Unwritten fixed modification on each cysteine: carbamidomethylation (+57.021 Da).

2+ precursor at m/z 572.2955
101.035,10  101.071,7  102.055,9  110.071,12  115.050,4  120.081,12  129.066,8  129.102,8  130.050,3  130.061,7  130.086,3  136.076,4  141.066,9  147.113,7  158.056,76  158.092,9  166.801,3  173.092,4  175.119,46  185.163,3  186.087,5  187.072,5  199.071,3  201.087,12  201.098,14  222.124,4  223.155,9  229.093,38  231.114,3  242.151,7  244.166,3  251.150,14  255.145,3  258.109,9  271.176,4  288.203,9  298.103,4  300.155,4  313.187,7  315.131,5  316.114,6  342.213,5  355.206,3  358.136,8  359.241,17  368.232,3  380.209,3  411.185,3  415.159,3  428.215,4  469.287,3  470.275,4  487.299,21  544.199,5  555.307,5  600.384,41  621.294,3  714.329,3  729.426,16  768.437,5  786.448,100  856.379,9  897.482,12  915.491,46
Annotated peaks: 101.035 b1; 101.071 imm. Q; 102.055 imm. E; 129.066 GA internal; 130.061 a2; 158.056 b2; 158.092 y1-NH3; 173.092 AE-CO internal; 175.119 y1; 187.072 EG internal; 201.087 AE internal; 201.098 a3; 229.093 b3; 242.151 LQ internal; 258.109 GAE internal; 271.176 y2-NH3; 288.203 y2; 298.103 EGE-H2O internal; 300.155 GEL internal; 313.187 LQA internal; 315.131 GAEG internal; 316.114 EGE internal; 342.213 y3-NH3; 358.136 b4; 359.241 y3; 415.159 b5; 428.215 GELQ internal; 469.287 y4-H2O; 470.275 y4-NH3; 487.299 y4; 544.199 b6; 600.384 y5; 729.426 y6; 768.437 y7-H2O; 786.448 y7; 856.379 b9; 897.482 y8-H2O; 915.491 y8
ID: [Carbamyl]-GGAEGELQALR [99%]
Modifications: carbamylation on the N-terminus
Molecular formula: C46H78N16O18
Theoretical neutral mass: 1142.5680 Da
Error: +7.4 ppm
Share of listed intensity explained: 82%

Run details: Species: Homo sapiens. Sample conditions: clinical group: histologically normal; time: adult; material: CD4+ T cells; extract: basic reversed-phase peptide fractionation; method: basic reversed-phase fractionation, LTQ Orbitrap Velos; fraction: 11. Digestion enzyme: trypsin. Fragmentation: HCD.